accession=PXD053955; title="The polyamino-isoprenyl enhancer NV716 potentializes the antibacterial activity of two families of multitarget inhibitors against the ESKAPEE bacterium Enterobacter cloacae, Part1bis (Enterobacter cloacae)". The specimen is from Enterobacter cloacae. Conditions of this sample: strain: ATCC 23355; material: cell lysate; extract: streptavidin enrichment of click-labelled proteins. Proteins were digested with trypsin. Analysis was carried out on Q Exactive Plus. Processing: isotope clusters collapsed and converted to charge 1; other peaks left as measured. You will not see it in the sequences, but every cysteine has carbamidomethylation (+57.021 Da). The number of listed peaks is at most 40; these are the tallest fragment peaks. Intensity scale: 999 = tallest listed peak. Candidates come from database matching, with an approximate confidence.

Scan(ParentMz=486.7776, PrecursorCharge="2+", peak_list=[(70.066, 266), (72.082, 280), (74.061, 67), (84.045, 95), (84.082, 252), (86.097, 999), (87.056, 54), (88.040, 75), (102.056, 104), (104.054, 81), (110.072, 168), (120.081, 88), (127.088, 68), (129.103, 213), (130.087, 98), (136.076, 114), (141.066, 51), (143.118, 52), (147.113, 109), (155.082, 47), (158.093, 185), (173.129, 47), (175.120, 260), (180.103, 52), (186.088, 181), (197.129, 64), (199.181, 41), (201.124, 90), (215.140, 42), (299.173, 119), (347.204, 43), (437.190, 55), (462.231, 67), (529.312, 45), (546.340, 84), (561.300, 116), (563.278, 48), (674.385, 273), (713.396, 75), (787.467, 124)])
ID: NAILVN[Deamidated]TAR
Match probability: 99%
Other contenders: nothing close
PTMs: deamidation on N6
Formula: C41H73N13O14
Theoretical neutral mass: 971.5400 Da
Mass error: +0.7 ppm
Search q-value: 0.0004
Identified fragments: 175.120 -> y1, 347.204 -> y3, 462.231 -> y4, 561.300 -> y5, 674.385 -> y6, 787.467 -> y7, 186.088 -> b2, 299.173 -> b3, 87.056 -> a1, 158.093 -> a2, 72.082 -> immonium V, 74.061 -> immonium T, 86.097 -> immonium L/I